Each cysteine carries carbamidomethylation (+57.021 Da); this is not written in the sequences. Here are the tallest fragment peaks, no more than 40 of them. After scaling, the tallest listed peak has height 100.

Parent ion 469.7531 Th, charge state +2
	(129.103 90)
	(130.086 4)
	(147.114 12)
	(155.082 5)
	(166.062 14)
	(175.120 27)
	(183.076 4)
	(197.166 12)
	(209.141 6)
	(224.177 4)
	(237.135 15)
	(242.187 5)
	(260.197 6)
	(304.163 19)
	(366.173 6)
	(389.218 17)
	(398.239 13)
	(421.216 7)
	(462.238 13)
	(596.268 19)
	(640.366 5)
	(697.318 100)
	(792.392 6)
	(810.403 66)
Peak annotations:
175.120: y1
304.163: y2
596.268: y4
697.318: y5
810.403: y6
242.187: b2
792.392: y6-H2O
224.177: b2-H2O
Proposed peptide: KLTYEER, near certain
PTMs: none
Calculated mass: 937.4869 Da
Precursor error: +5.1 ppm
Matched intensity: 52%

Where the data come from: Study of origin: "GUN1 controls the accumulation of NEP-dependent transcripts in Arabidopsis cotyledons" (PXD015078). Source species: Arabidopsis thaliana. Recorded for this sample: strain: Col-0; genotype: wild type; material: seedlings (cotyledons); treatment: none (no lincomycin); time: 6 days after sowing; extract: soluble protein fraction. The sample was digested using trypsin. Acquisition was done on Q Exactive.